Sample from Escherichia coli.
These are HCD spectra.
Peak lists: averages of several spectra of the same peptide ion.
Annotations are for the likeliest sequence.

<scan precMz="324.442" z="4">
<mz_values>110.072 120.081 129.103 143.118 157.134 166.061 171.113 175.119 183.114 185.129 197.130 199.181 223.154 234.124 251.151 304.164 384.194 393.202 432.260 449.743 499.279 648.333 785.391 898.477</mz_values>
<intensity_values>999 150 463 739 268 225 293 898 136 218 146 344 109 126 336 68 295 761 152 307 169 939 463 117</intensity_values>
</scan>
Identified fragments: 110.072: H immonium | 143.118: internal-AV-CO | 157.134: internal-IA-CO | 171.113: internal-AV | 175.119: y1 | 185.129: internal-IA | 199.181: a2 | 223.154: internal-IH-CO | 251.151: internal-IH | 304.164: y2 | 384.194: y6-H2O^2 | 393.202: y6^2 | 432.260: y3 | 449.743: y7^2 | 499.279: y8^2 | 648.333: y5 | 785.391: y6 | 898.477: y7
Peptide call: IIAVIHSEKER, 99%
PTMs: none
Cleavages seen: 7 of 10
Source protein: Exoribonuclease 2 (rnb, P30850)
Residues: 60-70
Organism: Escherichia coli